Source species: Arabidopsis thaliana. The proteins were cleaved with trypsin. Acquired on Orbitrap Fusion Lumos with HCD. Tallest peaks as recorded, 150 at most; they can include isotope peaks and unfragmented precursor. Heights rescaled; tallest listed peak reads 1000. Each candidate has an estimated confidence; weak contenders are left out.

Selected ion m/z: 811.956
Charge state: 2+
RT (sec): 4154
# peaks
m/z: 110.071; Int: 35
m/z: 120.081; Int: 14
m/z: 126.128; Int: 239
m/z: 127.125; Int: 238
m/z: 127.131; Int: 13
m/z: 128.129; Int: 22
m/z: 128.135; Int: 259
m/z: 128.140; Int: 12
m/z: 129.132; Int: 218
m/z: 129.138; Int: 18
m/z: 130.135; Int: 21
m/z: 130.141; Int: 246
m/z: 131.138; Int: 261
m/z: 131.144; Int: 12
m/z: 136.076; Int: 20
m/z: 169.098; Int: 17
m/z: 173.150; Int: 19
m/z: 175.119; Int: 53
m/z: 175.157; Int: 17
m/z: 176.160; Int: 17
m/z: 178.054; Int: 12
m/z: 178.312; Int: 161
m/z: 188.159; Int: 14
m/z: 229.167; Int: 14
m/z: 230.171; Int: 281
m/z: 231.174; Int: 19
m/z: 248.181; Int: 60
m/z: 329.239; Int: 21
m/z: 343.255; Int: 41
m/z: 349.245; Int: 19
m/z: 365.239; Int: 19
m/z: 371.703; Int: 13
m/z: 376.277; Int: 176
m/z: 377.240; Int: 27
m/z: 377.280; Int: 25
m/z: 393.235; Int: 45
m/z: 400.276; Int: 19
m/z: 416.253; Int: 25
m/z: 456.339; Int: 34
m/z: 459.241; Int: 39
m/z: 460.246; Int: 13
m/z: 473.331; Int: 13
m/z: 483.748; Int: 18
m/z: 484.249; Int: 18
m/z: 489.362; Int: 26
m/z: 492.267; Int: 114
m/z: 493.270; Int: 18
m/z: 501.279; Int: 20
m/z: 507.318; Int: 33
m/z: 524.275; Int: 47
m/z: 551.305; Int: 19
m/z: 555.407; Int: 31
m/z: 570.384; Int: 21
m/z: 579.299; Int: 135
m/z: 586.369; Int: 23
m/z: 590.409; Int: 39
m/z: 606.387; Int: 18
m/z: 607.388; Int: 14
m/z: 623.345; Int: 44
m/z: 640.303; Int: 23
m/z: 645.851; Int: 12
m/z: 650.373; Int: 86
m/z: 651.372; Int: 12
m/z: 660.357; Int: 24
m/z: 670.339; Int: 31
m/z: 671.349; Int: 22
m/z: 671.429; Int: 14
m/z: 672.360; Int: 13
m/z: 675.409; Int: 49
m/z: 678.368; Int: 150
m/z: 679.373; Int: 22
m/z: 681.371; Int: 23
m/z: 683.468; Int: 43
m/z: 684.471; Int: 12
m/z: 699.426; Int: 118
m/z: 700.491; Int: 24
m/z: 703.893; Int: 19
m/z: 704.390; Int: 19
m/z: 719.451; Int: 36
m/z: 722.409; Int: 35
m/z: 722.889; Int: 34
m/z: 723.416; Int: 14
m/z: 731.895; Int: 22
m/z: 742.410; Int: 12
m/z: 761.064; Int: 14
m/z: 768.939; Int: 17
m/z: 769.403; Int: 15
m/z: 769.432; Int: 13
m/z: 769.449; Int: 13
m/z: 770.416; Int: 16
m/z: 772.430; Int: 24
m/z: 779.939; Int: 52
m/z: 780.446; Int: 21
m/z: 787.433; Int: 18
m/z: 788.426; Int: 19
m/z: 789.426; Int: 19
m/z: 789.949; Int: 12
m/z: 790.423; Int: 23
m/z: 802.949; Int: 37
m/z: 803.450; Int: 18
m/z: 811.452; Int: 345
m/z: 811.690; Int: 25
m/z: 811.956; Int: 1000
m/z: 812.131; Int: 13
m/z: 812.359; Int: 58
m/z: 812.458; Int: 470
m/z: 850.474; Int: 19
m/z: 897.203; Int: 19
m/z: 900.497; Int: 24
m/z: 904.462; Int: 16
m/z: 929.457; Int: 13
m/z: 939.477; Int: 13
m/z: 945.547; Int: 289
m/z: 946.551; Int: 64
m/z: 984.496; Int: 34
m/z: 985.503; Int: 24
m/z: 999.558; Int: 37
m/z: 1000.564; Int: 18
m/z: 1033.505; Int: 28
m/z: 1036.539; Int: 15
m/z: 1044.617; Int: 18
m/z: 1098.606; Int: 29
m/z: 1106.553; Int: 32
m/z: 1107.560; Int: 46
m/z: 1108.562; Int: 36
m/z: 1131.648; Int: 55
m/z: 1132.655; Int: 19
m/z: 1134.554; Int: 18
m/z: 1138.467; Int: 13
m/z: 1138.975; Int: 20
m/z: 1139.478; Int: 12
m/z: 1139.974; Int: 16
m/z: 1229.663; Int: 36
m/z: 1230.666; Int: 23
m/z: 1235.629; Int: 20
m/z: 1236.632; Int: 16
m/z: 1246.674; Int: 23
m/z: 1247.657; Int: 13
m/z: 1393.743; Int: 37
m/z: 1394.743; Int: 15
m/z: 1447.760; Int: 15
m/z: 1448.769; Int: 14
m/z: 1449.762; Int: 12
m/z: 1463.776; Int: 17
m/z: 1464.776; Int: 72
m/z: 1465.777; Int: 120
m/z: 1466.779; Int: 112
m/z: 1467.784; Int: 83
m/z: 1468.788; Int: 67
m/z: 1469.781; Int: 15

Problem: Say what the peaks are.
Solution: 811.96 p++, 812.46 p++ isotope, 945.55 y6, 230.17 whole tag, 131.14 tag reporter, 128.14 tag reporter, 130.14 tag reporter, 126.13 tag reporter, 127.13 tag reporter, 129.13 tag reporter, 376.28 y1, 678.37 b4, 579.30 b3, 492.27 b2, 650.37 a4, 946.55 y6 isotope, 1131.65 y8, 590.41 y3, 802.95 p-H2O++, 719.45 y4, 1033.51 b7, 377.24 b1, 489.36 y2, 377.28 y1 isotope, 660.36 b4-H2O, 1246.67 y9, 679.37 b4 isotope, 128.13 tag reporter, 130.14 tag reporter, 551.31 a3, 1132.66 y8 isotope, 349.25 a1, 231.17 whole tag isotope, 1044.62 y7, 1134.55 b8, 803.45 p-H2O++ isotope, 129.14 tag reporter, 493.27 b2 isotope, 904.46 b6, 120.08 imm. F, 127.13 tag reporter, 128.14 tag reporter, 651.37 a4 isotope, 131.14 tag reporter

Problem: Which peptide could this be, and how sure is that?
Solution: [+229.1629]-FDSVPEETLK[+229.1629] - 0.99
Another precursor seems to contribute: [+229.1629]-NDPNVGTGLVGAPAC[+57.0215]GDVMK[+229.1629] (3+), giving 459.24 b2, 507.32 y2, 606.39 y3, 670.34 b4, 769.40 b5, 984.50 b8, 1106.55 y8